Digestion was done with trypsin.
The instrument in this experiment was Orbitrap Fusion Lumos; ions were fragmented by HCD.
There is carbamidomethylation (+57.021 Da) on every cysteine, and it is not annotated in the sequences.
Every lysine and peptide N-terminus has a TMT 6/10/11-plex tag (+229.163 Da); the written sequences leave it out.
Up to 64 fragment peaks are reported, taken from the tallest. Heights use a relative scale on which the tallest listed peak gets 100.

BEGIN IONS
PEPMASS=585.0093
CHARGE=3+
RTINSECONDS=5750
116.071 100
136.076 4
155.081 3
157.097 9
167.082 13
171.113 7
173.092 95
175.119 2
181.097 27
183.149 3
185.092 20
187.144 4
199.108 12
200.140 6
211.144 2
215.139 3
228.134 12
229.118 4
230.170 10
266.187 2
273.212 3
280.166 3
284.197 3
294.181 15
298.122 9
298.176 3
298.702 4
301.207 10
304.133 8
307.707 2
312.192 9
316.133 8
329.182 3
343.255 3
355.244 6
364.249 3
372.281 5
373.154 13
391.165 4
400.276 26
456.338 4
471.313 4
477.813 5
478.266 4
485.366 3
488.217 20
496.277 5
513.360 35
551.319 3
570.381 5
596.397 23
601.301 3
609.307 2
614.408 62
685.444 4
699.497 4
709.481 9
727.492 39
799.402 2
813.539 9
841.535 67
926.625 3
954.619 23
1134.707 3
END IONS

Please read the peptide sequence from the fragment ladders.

Precursor at m/z 585.0093 and 3+, hence neutral mass 1752.006 Da.

y-ion series, C-terminus onward, starting at 19.018 (water plus a proton):
y1 116.071: +97.053 = P
y2 173.092: +57.021 = G
y3 304.133: +131.041 = M
y4 391.165: +87.032 = S
y5 488.217: +97.052 = P
y6 601.301: +113.084 = L/I
y8 799.402: +198.101 = a gap (could be P + T, in either order)
What remains between the final y ion and the whole peptide (MH+)? 953.61 = unidentified residues

b series | from N-terminus | start H+ (1.007):
b1 301.207: +300.200 = A with the terminal +229.16
b2 400.276: +99.069 = V
b3 513.360: +113.084 = L/I
b4 614.408: +101.048 = T
b5 727.492: +113.084 = L/I
b6 841.535: +114.043 = N
b7 954.619: +113.084 = L/I

These singly charged ions give only part of the sequence: AVLTLNL<198.101>LPSMGP. I and L are not distinguished.

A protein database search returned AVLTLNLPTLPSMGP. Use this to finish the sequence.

The gap of 198.101 is PT, calculated 198.100.
The whole peptide comes to 1752.006 Da, against 1752.006 measured.

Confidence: 99%
Assignments: {"y1": 116.071, "y2": 173.092, "y3": 304.133, "y4": 391.165, "y5": 488.217, "y6": 601.301, "y8": 799.402, "b1": 301.207, "b2": 400.276, "b3": 513.360, "b4": 614.408, "b5": 727.492, "b6": 841.535, "b7": 954.619, "y2-18": 155.081, "y4-18": 373.154, "b4-18": 596.397, "b5-18": 709.481, "b9-18": 1134.707, "a1": 273.212, "a2": 372.281, "a3": 485.366, "a5": 699.497, "a6": 813.539, "a7": 926.625, "internal PS-28": 157.097, "internal PS-18": 167.082, "internal PT-28": 171.113, "internal PT-18": 181.097, "internal LP-28": 183.149, "internal PS": 185.092, "internal LT-28": 187.144, "internal PT": 199.108, "internal LN-28": 200.140, "internal LP": 211.144, "internal LT": 215.139, "internal LN": 228.134, "internal LPS-18": 280.166, "internal LPT-18": 294.181, "internal PSM-18": 298.122, "internal LPS": 298.176, "internal LPT": 312.192, "internal PSM": 316.133, "internal TLN": 329.182, "internal PTLPS": 496.277, "tag ion": 230.170}